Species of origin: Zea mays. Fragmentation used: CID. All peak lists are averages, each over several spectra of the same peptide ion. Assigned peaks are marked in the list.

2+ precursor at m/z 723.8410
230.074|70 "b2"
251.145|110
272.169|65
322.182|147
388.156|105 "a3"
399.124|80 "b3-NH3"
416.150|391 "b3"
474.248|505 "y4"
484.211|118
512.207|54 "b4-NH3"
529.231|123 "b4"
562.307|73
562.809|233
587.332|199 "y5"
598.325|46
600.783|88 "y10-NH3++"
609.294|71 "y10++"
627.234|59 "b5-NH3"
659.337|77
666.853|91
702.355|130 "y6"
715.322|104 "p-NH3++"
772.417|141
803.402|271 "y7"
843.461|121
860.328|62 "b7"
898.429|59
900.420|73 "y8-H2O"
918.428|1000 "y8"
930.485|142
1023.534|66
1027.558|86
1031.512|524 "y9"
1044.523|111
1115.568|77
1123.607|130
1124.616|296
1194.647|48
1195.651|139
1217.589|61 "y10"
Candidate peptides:
  DNWIDTDLPETK [99%]
Theoretical neutral mass: 1445.6674 Da
Backbone bonds with an ion: 7 of 11